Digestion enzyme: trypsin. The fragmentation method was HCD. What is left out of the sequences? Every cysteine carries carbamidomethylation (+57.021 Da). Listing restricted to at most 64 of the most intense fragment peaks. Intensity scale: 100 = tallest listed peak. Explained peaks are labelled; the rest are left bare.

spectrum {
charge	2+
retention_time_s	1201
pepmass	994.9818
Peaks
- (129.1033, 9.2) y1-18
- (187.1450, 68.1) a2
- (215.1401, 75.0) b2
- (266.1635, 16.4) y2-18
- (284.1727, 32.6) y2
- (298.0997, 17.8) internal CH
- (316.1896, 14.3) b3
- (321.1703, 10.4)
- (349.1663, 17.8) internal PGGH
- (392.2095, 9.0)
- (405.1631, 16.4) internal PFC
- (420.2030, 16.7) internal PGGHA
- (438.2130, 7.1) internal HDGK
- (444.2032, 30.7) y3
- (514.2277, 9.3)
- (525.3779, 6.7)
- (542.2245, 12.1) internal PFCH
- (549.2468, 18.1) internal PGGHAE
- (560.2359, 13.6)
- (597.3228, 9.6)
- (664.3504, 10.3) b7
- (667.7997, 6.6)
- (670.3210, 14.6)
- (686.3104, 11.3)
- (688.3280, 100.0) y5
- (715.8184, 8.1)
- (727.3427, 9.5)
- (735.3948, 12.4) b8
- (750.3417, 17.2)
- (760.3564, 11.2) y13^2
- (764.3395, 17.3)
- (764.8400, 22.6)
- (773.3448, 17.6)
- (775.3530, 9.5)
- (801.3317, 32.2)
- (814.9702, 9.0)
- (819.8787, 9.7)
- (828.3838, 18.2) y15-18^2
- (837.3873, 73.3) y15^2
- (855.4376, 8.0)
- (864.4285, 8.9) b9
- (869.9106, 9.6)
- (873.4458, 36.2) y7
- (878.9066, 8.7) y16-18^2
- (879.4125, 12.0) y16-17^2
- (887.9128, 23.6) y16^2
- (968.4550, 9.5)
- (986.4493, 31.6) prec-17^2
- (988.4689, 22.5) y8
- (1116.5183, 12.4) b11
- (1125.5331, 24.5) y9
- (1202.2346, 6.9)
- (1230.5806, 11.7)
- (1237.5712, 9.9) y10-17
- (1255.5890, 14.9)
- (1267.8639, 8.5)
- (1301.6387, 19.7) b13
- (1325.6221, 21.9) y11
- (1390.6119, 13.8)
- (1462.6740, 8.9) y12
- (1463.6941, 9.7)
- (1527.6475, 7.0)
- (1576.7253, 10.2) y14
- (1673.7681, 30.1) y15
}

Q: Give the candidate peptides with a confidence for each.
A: TLTPGGHAEHDGKPFCHK - highly likely

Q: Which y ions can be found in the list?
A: y2, y3, y5, y7, y8, y9, y11, y12, y13, y14, y15 and y16.

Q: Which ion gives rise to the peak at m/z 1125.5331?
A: Ion y9 is the peak at m/z 1125.5331: the last 9 residues (HDGKPFCHK), charge 1+.

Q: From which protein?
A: Cysteine-rich protein 2 (CRIP2, P52943), residues 38 to 55.

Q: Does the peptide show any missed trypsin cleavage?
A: None were missed.